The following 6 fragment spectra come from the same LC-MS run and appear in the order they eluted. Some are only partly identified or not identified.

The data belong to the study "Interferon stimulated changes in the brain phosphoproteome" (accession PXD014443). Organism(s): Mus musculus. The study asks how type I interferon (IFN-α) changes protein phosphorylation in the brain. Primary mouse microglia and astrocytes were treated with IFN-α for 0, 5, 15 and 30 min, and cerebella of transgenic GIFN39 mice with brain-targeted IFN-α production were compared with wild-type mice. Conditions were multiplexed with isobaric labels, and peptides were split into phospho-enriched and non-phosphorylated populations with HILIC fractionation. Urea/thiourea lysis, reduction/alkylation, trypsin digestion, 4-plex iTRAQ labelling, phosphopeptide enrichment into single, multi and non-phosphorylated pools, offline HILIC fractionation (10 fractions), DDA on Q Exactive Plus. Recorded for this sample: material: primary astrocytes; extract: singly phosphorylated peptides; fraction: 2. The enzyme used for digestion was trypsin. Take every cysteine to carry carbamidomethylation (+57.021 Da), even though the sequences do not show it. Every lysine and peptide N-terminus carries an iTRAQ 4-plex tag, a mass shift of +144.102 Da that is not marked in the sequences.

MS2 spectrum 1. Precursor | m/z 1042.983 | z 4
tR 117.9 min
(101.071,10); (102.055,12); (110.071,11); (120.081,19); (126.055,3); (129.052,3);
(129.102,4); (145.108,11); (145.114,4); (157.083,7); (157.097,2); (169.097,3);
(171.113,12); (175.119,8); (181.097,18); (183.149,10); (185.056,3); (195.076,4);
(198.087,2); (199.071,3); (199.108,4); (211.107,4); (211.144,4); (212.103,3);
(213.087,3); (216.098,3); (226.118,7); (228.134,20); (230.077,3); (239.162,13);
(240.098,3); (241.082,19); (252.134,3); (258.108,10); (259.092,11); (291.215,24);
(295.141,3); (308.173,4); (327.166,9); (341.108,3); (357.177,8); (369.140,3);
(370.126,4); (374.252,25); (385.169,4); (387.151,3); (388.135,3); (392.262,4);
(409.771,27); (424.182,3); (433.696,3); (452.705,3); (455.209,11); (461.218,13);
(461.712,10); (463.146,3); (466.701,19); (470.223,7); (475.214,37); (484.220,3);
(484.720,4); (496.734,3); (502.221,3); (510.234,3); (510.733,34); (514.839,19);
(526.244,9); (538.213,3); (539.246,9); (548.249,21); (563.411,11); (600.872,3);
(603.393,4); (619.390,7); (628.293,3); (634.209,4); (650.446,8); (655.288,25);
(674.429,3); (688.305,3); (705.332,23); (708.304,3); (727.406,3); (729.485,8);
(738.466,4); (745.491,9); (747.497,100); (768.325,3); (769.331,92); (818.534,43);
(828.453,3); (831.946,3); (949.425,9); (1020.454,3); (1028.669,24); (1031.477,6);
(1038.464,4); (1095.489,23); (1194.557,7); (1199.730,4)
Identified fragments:
747.50	y4
769.33	b5
818.53	y5
409.77	y5²⁺
655.29	b4
374.25	y4²⁺
291.22	y1
1028.67	y7
705.33	b5-CH4SO
1095.49	b9
228.13	int VQ
514.84	y7²⁺
241.08	int EE-H2O
181.10	int PT-H2O
102.06	imm(E)
171.11	int PT-CO
145.11	tag ion
259.09	int EE
563.41	y2
455.21	b2
101.07	imm(Q)
258.11	int QE
183.15	int PI-CO
949.43	b7-H2O
526.24	b3
327.17	int PTAG
729.49	y4-H2O
650.45	y3
357.18	int VQE
1194.56	b10
199.11	int PT
1038.46	b8
308.17	b1
129.10	int GV-CO
1199.73	y9
370.13	int EEE-H2O
738.47	int PIAPSK
211.14	int PI
169.10	int AP
1020.45	b8-H2O
388.14	int EEE
230.08	int DN
212.10	int NP
240.10	int QE-H2O
387.15	int QEE
369.14	int QEE-H2O
157.10	int GV
Leading candidate: YM[Oxidation]AENPTAGVVQEEEEDNLEY[Phospho]DSDGNPIAPSKK with an M+1 precursor
Est. probability: 0.45
Alternative assignments: YM[Oxidation]AENPTAGVVQEEEEDNLEYDS[Phospho]DGNPIAPSKK with an M+1 precursor (prob. 0.35)
Localization is not certain.

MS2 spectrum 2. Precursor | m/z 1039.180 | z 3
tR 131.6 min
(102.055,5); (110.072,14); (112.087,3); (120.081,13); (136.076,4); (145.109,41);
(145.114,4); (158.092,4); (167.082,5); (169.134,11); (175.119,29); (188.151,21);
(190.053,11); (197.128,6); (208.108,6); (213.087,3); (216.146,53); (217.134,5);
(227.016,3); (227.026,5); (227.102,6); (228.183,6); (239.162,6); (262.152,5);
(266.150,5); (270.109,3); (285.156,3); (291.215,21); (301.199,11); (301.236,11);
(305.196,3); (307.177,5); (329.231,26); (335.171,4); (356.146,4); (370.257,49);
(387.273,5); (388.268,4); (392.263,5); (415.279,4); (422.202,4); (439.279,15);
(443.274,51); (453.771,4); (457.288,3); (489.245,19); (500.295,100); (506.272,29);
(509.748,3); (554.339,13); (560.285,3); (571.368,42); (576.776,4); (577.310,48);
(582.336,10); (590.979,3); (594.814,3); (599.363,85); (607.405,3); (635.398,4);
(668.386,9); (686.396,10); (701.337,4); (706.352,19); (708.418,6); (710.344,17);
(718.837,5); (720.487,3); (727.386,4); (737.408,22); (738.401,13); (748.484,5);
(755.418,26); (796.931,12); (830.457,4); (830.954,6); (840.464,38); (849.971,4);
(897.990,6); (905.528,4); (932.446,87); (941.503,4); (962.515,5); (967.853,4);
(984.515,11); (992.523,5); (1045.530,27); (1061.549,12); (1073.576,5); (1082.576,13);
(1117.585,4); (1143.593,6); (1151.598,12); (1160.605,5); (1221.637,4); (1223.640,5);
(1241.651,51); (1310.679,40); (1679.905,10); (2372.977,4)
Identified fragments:
500.30	b4
932.45	y8
599.36	b5
216.15	b1
1241.65	y11
443.27	b3
370.26	int PK
577.31	y5
571.37	a5
145.11	tag ion
1310.68	y12-H3PO4
840.46	y14-H3PO4²⁺
175.12	y1
506.27	y4
1045.53	y9
329.23	b2
755.42	b7-H3PO4
188.15	a1
706.35	y6
489.25	y4-NH3
120.08	imm(F)
1082.58	y19-H3PO4²⁺
169.13	int PV-CO
301.24	a2
984.52	y17-H3PO4²⁺
686.40	b6
582.34	b5-NH3
668.39	b6-H2O
227.10	int PE
197.13	int PV
102.06	imm(E)
1223.64	y11-H2O
262.15	y2
415.28	a3
356.15	int PEE
158.09	y1-NH3
560.29	y5-NH3
112.09	imm(R-NH3)
285.16	int LNG
Leading candidate: ALNGVSS[Phospho]PVSSNPKS[Phospho]PVLPEEAPFSR with an M+1 precursor
Est. probability: 0.99

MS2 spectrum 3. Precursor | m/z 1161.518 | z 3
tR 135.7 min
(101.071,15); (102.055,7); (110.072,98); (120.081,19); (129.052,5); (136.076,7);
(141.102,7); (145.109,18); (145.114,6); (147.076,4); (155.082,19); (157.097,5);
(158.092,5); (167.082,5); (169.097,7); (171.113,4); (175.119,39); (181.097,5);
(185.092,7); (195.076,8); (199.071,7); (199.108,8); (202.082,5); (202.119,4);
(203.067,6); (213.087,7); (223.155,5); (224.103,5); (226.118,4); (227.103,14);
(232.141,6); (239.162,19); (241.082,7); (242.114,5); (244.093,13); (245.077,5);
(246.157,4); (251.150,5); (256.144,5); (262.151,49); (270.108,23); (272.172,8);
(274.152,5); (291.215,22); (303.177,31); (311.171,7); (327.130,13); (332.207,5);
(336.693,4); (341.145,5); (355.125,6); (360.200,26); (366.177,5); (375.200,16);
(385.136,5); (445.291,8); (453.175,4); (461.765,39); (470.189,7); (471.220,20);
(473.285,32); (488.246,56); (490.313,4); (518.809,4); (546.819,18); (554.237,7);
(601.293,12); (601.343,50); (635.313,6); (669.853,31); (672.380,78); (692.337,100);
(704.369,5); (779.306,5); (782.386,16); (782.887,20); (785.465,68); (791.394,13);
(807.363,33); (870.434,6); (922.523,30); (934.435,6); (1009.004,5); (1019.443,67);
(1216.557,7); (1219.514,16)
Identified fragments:
692.34	y6
110.07	imm(H)
672.38	b5
785.47	b6
1019.44	y9
488.25	y4
601.34	b4
262.15	y2
175.12	y1
461.77	b7²⁺
807.36	y7
473.29	b3
669.85	b11²⁺
922.52	b7
360.20	b2
270.11	int PGD
471.22	y4-NH3
120.08	imm(F)
155.08	int GP
145.11	tag ion
546.82	b9²⁺
1219.51	y11
101.07	imm(Q)
227.10	int EP
327.13	int GPGD
791.39	b14-H3PO4²⁺
244.09	int GDA
445.29	a3
199.11	int EP-CO
185.09	int PD-CO
470.19	int PGDAE
213.09	int PD
102.06	imm(E)
635.31	y5
232.14	b1
202.08	int GSG
332.21	a2
704.37	b12-H3PO4²⁺
223.16	int LH-CO
251.15	int LH
341.15	int PGDA
158.09	y1-NH3
242.11	int SGP
224.10	int SGP-H2O
385.14	int PDDG
171.11	int IG
Leading candidate: SQLQALHIGMDS[Phospho]SSIGSGPGDAEPDDGFPESR with an M+1 precursor
Est. probability: 0.50
Alternative assignments: SQLQALHIGMDSSS[Phospho]IGSGPGDAEPDDGFPESR with an M+1 precursor (prob. 0.25); SQLQALHIGMDSS[Phospho]SIGSGPGDAEPDDGFPESR with an M+1 precursor (prob. 0.15)
Localization is not certain.

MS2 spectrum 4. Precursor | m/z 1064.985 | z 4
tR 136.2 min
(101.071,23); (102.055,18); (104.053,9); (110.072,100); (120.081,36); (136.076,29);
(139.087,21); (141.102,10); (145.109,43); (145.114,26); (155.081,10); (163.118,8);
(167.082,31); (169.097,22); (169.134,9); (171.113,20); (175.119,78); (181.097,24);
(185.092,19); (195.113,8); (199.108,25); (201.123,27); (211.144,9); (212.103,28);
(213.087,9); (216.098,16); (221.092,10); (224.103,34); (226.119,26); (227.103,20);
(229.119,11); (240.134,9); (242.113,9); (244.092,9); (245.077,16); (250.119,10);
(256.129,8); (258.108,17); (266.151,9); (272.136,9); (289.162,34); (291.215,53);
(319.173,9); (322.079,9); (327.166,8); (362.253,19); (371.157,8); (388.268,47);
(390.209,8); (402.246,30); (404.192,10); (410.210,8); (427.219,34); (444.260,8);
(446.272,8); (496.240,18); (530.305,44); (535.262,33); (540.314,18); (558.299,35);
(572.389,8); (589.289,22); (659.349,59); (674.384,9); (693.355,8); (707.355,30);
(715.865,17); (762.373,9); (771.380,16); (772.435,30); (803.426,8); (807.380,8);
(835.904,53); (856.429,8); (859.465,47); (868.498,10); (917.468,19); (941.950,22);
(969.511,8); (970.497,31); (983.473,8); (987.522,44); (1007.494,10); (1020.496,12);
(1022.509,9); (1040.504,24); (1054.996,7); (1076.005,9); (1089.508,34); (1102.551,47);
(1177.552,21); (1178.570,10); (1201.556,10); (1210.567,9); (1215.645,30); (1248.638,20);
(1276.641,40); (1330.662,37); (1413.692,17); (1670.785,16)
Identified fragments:
110.07	imm(H)
175.12	y1
659.35	y5
835.90	b13²⁺
1102.55	y9
859.47	y7
530.31	y4
987.52	y8
145.11	tag ion
1276.64	b10
1330.66	y11
120.08	imm(F)
224.10	int PGS-H2O
289.16	y2
427.22	int PTLD
535.26	b3
970.50	y8-NH3
167.08	int SP-H2O
772.44	y6
707.36	b11²⁺
402.25	y3
212.10	int PN
201.12	int VT
199.11	int PT
181.10	int PT-H2O
101.07	imm(Q)
589.29	b9²⁺
227.10	int EP
171.11	int PT-CO
185.09	int SP
102.06	imm(E)
1413.69	b11
258.11	int QE
771.38	b12²⁺
216.10	int TN
1020.50	b17²⁺
229.12	int LD
155.08	int PG
242.11	int PGS
272.14	y2-NH3
244.09	int QD
762.37	b12-H2O²⁺
322.08	int S[Phospho]PG
969.51	y8-H2O
856.43	y15-NH3²⁺
1055.00	b18-H3PO4²⁺
Leading candidate: FQDDRVTNGVHQEPNTGS[Phospho]S[Phospho]PGSPTLDIDQSIEQLNR with an M+1 precursor
Est. probability: 0.30
Alternative assignments: FQDDRVTNGVHQEPNTGS[Phospho]SPGS[Phospho]PTLDIDQSIEQLNR with an M+1 precursor (prob. 0.25); FQDDRVTNGVHQEPNTGSS[Phospho]PGS[Phospho]PTLDIDQSIEQLNR with an M+1 precursor (prob. 0.20); FQDDRVTNGVHQEPNT[Phospho]GSS[Phospho]PGSPTLDIDQSIEQLNR with an M+1 precursor (prob. 0.05)
Localization is not certain.

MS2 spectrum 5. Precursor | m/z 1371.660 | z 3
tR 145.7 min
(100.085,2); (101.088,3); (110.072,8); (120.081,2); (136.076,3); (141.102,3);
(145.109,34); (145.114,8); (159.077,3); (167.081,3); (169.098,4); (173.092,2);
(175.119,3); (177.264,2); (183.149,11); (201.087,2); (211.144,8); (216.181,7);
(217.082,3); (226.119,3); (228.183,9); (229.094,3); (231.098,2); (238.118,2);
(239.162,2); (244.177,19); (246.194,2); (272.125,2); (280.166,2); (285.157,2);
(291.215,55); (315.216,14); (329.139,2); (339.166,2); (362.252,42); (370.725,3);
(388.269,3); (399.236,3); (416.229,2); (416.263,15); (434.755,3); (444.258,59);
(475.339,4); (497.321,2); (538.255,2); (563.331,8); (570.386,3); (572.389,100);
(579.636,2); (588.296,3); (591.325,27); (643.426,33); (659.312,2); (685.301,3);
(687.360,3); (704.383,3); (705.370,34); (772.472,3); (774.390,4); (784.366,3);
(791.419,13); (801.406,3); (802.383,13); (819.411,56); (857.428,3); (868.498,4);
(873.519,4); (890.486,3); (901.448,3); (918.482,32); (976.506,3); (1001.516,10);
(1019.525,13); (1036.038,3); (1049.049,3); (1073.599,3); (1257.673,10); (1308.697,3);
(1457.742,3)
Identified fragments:
572.39	y4
444.26	b3
819.41	b6
291.22	y1
362.25	y2
705.37	b5
145.11	tag ion
643.43	y5
918.48	b7
591.33	b4
244.18	b1
416.26	a3
315.22	b2
791.42	a6
1019.53	b8
802.38	b6-NH3
183.15	int PL-CO
1001.52	b8-H2O
1257.67	y11
211.14	int PL
563.33	a4
216.18	a1
475.34	y3
873.52	y7
169.10	int AP
772.47	y6
890.49	a7
1073.60	y9
901.45	b7-NH3
141.10	int AP-CO
687.36	b5-H2O
801.41	b6-H2O
1457.74	y13-H3PO4
229.09	int NN
159.08	int SA
231.10	int ET
120.08	imm(F)
201.09	int AE
173.09	int AE-CO
Leading candidate: VAEFNNVTPLS[Phospho]EEEVTSVKDMS[Phospho]PSAETEAPLAK with an M+1 precursor
Est. probability: 0.45
Alternative assignments: VAEFNNVTPLSEEEVTS[Phospho]VKDMS[Phospho]PSAETEAPLAK with an M+1 precursor (prob. 0.25); VAEFNNVTPLSEEEVT[Phospho]SVKDMS[Phospho]PSAETEAPLAK with an M+1 precursor (prob. 0.15); VAEFNNVT[Phospho]PLSEEEVTSVKDMS[Phospho]PSAETEAPLAK with an M+1 precursor (prob. 0.05)
Localization is not certain.

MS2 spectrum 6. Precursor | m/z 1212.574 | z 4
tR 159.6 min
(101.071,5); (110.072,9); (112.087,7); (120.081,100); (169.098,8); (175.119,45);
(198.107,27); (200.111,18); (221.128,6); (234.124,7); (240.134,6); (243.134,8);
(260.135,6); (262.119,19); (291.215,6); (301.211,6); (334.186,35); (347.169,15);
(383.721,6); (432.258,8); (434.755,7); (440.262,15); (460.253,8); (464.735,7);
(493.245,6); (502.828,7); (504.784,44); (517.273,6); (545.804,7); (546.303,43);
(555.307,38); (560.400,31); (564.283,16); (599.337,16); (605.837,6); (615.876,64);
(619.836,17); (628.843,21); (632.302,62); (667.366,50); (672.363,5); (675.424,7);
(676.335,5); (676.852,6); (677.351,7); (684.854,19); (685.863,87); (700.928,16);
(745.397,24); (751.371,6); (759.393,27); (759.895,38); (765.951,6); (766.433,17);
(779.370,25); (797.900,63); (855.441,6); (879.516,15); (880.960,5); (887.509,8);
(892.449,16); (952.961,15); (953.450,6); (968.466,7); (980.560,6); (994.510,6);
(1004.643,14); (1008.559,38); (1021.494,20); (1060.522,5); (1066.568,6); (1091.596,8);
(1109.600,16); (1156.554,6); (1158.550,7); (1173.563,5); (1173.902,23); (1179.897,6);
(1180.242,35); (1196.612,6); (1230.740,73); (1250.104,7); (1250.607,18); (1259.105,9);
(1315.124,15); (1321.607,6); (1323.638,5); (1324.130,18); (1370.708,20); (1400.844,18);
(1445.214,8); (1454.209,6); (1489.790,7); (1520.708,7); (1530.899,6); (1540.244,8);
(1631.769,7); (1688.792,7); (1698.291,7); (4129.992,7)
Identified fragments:
120.08	imm(F)
685.86	b11²⁺
1230.74	y8
615.88	y8²⁺
667.37	b5
175.12	y1
504.78	b8²⁺
546.30	b9-H2O²⁺
555.31	b9²⁺
1008.56	b8
759.90	b12²⁺ iso1
334.19	b5²⁺
560.40	y3
759.39	b12²⁺
628.84	b10²⁺
1370.71	b11
262.12	int FN
1400.84	y10
619.84	b10-H2O²⁺
766.43	b6
1109.60	b9
700.93	y10²⁺
440.26	b7²⁺
879.52	b7
1004.64	y6
887.51	y13²⁺
1091.60	b9-H2O
243.13	int LE
112.09	imm(R-NH3)
502.83	y6²⁺
677.35	b11-NH3²⁺
234.12	int FN-CO
675.42	y4
676.85	b11-H2O²⁺
1066.57	y16²⁺
383.72	b6²⁺
301.21	b1
980.56	a8
Leading candidate: RPPGDVLETFNFLENADDS[Phospho]DEEENDMIEGIPEGKDKLR with an M+1 precursor
Est. probability: 0.70
Alternative assignments: RPPGDVLETFNFLEN[Deamidated]ADDS[Phospho]DEEENDMIEGIPEGKDKLR (prob. 0.15)
The extra dalton could be deamidation or an isotope peak.